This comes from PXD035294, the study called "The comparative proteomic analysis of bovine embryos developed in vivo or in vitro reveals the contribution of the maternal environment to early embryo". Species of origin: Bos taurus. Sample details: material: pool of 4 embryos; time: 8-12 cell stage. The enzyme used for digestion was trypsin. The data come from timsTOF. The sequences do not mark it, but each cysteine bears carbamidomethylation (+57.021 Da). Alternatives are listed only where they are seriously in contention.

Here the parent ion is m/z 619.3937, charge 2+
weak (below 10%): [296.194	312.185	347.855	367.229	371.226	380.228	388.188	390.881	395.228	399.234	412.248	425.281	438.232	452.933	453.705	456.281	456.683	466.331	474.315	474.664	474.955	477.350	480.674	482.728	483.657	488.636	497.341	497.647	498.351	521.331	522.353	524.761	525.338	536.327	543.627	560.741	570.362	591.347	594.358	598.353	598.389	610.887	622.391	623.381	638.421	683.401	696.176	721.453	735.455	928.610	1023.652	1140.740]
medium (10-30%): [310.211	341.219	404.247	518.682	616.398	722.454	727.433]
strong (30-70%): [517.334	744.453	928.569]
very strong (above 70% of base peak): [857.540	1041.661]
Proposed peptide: PVLAIQVLGTVK
Assignment confidence: 99%
Modified residues: none
Molecular formula: C58H104N14O15
Matched intensity: 62%
Observed mass: 1236.773 Da
Residues the ladder does not order: G9-K12
Peak labels: {"b3": 310.21, "int(VLGT)": 371.23, "y4": 404.25, "y9-NH3 2+": 456.28, "y5": 517.33, "y10 2+": 521.33, "y6-H2O": 598.39, "prec-NH3 2+": 610.89, "y6": 616.40, "b6": 622.39, "b7": 721.45, "y7-NH3": 727.43, "y7": 744.45, "y8": 857.54, "y9": 928.57, "y10-H2O": 1023.65, "y10": 1041.66, "y11": 1140.74}